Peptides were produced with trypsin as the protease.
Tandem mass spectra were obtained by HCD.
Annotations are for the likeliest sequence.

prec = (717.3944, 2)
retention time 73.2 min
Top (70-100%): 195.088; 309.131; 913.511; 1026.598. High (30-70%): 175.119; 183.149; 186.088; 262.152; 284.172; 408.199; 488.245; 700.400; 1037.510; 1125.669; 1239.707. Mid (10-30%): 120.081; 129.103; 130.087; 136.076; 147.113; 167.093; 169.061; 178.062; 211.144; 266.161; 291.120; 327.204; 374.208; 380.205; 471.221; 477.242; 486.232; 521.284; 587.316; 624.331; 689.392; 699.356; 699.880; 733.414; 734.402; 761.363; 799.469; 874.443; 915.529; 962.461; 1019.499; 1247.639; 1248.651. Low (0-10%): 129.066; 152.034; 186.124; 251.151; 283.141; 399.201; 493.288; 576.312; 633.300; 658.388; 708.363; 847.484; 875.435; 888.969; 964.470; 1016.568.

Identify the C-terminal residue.
Arginine, i.e. R.

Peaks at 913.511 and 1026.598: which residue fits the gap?
With a residue mass of 113.084, leucine or isoleucine (L/I) matches the gap of 113.087.

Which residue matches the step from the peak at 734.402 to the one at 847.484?
The gap is 113.082, which matches leucine or isoleucine (L/I), residue mass 113.084.

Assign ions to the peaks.
y1 +R	175.12
y2 +S	262.15
y4 +PE	488.25
y5 +V	587.32
y6 +I	700.40
y7 +V	799.47
y8 +N	913.51
y9 +I	1026.60
y10 +V	1125.67
y11 +N	1239.71
b2 +GH	195.09
b3 +N	309.13
b4 +V	408.20
b5 +I	521.28
b7 +NV	734.40
b8 +I	847.48
y4-NH3	471.22
b3-H2O	291.12
a2	167.09
a4	380.21
a5	493.29
int NVI	327.20

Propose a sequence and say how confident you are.
* GHNVINVIVPESR	confident

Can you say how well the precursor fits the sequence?
The theoretical m/z is 717.3966, which gives an error of -3.1 ppm.

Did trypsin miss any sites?
It has none.

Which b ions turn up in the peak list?
b2, b3, b4, b5, b7 and b8.